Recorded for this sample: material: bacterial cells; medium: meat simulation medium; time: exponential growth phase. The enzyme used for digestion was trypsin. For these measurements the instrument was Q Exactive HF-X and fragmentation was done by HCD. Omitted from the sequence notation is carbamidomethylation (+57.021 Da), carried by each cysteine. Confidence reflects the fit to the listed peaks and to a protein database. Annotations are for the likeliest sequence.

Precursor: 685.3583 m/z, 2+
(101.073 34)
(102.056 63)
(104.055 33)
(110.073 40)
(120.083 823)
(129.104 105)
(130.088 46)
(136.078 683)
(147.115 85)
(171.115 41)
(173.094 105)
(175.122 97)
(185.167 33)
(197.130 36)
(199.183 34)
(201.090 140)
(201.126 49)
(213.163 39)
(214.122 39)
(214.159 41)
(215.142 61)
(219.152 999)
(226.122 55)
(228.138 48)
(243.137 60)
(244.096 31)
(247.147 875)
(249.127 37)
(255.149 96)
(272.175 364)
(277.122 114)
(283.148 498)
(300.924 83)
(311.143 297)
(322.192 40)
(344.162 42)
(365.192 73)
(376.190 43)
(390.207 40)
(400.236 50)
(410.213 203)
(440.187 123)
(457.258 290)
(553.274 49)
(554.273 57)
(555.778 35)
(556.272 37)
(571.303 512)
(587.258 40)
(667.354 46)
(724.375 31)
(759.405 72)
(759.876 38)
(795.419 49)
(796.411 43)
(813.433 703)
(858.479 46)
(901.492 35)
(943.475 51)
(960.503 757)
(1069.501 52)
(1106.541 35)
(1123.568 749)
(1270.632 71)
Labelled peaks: [(101.073, "imm. Q"), (102.056, "imm. E"), (120.083, "imm. F"), (136.078, "imm. Y"), (175.122, "y1"), (215.142, "int. EL-CO"), (219.152, "a2"), (226.122, "int. QP"), (228.138, "int. LN"), (243.137, "int. EL"), (247.147, "b2"), (249.127, "int. FE-CO"), (255.149, "y2-NH3"), (272.175, "y2"), (277.122, "int. FE"), (283.148, "int. FY-CO"), (311.143, "int. FY"), (390.207, "int. FEL"), (400.236, "y3"), (410.213, "b3"), (440.187, "int. YFE"), (457.258, "y4"), (553.274, "int. YFEL"), (554.273, "y5-NH3"), (571.303, "y5"), (587.258, "int. FYFE"), (667.354, "y6-NH3"), (795.419, "y7-H2O"), (796.411, "y7-NH3"), (813.433, "y7"), (943.475, "y8-NH3"), (960.503, "y8"), (1106.541, "y9-NH3"), (1123.568, "y9"), (1270.632, "y10")]
Call: VFYFELNGQPR - firm, 99%
Molecular formula: C65H92N16O17 | Share of listed intensity explained: 86% | Measured neutral mass: 1368.702 Da